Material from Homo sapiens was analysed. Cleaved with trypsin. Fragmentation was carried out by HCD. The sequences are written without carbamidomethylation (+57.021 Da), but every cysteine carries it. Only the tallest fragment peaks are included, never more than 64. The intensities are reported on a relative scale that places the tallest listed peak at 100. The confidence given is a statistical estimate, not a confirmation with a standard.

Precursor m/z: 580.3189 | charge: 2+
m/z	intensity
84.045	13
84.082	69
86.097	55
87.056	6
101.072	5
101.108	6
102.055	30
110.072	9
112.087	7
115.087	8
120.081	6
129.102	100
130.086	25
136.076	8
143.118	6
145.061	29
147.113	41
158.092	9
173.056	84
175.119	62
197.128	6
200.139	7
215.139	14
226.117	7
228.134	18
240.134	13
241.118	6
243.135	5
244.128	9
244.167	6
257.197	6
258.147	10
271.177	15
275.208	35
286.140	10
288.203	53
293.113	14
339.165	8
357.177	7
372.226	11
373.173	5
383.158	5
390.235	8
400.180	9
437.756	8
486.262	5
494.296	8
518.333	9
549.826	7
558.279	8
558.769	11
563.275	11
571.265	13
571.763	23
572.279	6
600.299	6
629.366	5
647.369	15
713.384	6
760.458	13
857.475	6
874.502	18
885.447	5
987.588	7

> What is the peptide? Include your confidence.
  [Carbamyl]-ELNLEKDKK: confident

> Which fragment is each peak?
| m/z | ion |
|---|---|
| 84.05 | imm E-H2O |
| 84.08 | imm K-NH3 |
| 86.10 | imm L/I |
| 87.06 | imm N |
| 101.11 | imm K |
| 102.06 | imm E |
| 129.10 | y1-H2O |
| 130.09 | y1-NH3 |
| 145.06 | a1 |
| 147.11 | y1 |
| 173.06 | b1 |
| 257.20 | y2-H2O |
| 258.15 | a2 |
| 275.21 | y2 |
| 286.14 | b2 |
| 339.17 | internal NLE-H2O |
| 357.18 | internal NLE |
| 372.23 | y3-H2O |
| 373.17 | internal EKD |
| 383.16 | b3-NH3 |
| 390.24 | y3 |
| 400.18 | b3 |
| 437.76 | y7++ |
| 494.30 | y8++ |
| 518.33 | y4 |
| 629.37 | y5-H2O |
| 647.37 | y5 |
| 760.46 | y6 |
| 857.48 | y7-NH3 |
| 874.50 | y7 |
| 987.59 | y8 |

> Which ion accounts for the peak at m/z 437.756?
The peak at m/z 437.756 is y7++: the last 7 residues (NLEKDKK), charge 2+.

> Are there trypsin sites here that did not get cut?
The count is 2, after K6 and K8.